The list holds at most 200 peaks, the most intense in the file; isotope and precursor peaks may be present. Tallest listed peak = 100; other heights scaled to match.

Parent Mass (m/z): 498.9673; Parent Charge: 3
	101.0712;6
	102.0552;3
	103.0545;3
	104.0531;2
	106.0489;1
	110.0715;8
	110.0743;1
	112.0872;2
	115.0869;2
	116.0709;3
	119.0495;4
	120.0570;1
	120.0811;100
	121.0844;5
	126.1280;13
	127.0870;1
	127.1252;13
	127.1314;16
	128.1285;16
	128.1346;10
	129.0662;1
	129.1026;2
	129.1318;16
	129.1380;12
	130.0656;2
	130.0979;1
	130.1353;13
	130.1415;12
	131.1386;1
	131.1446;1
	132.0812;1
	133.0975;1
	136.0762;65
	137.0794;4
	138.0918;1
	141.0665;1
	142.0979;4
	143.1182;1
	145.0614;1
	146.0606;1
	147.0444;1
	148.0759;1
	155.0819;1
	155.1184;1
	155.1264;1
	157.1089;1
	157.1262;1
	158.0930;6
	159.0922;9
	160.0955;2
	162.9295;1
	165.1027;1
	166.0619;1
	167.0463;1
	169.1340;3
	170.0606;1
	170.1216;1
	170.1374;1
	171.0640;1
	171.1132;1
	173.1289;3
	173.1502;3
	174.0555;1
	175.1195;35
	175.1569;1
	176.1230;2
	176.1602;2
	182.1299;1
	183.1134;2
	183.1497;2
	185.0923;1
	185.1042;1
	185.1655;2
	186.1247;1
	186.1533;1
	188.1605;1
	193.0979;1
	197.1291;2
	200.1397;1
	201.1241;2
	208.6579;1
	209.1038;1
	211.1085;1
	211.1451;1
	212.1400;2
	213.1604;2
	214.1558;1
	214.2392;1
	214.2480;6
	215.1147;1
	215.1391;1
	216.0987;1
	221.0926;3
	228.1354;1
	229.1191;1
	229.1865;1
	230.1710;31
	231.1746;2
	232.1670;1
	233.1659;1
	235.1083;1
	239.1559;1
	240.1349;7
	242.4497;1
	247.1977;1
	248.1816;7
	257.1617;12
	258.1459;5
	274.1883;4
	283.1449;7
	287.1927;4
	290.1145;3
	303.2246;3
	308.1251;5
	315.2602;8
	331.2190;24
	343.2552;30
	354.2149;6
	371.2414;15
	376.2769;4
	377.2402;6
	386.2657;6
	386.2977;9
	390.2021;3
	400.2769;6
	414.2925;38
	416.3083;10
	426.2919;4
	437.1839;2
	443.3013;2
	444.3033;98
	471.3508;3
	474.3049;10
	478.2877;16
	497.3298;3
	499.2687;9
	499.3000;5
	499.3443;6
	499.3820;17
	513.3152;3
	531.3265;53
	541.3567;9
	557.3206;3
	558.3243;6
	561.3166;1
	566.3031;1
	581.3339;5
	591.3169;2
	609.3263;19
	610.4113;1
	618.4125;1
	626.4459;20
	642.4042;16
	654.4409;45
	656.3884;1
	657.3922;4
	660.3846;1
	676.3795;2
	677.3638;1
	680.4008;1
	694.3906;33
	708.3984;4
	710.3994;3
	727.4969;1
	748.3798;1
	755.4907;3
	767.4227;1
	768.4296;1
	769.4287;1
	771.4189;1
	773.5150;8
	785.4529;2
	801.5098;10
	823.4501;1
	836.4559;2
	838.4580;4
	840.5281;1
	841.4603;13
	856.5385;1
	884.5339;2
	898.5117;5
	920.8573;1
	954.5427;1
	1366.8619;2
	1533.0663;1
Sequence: (tmt)-TLPLFYGSIVR
How sure: 99%
Chemical formula: C69[13C]4H116N15[15N]O17
Precursor mass error: -0.5 ppm
Backbone bonds with an ion: 9 of 10
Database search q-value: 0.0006
Taxon: Homo sapiens
Residues whose order the peaks leave open: S8-I9
Ion assignments: 112.0872 imm. R-NH3; 120.0811 imm. F; 121.0844 imm. F M+1; 126.1280 tag reporter; 127.1252 tag reporter; 127.1314 tag reporter; 128.1285 tag reporter; 128.1346 tag reporter; 129.1318 tag reporter; 129.1380 tag reporter; 130.1353 tag reporter; 130.1415 tag reporter; 131.1386 tag reporter; 131.1446 tag reporter; 136.0762 imm. Y; 137.0794 imm. Y M+1; 145.0614 internal GS; 157.1089 y1-H2O; 158.0930 y1-NH3; 173.1289 internal SI-CO; 175.1195 y1; 176.1230 y1 M+1; 183.1134 internal SI-H2O; 183.1497 internal LP-CO; 185.1655 internal IV-CO; 193.0979 internal YG-CO; 201.1241 internal SI; 211.1451 internal LP; 213.1604 internal IV; 221.0926 internal YG; 230.1710 intact tag; 231.1746 intact tag M+1; 240.1349 internal GSI-H2O; 257.1617 y2-NH3; 258.1459 internal GSI; 274.1883 y2; 290.1145 internal YGS-H2O; 303.2246 a1; 308.1251 internal YGS; 331.2190 b1; 416.3083 a2; 426.2919 b2-H2O; 444.3033 b2; 474.3049 y4; 513.3152 y5-H2O; 531.3265 y5; 541.3567 b3; 626.4459 a4; 654.4409 b4; 676.3795 y6-H2O; 677.3638 y6-NH3; 694.3906 y6; 773.5150 a5; 801.5098 b5; 823.4501 y7-H2O; 841.4603 y7; 954.5427 y8

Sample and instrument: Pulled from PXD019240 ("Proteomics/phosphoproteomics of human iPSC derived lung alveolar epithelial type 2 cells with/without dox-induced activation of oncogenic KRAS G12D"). Organism(s): Homo sapiens. Sample conditions: strain: iPSC line with NKX2-1 GFP and SFTPC tdTomato reporters; material: iPSC-derived alveolar epithelial type 2 cells; genotype: doxycycline-inducible KRAS G12D in AAVS1; extract: whole proteome; tmt mix: doxycycline vs vehicle. Digestion: trypsin. Acquisition was done on Q Exactive HF-X. Where isotope peaks gave a fragment's charge, it was converted to its singly charged m/z.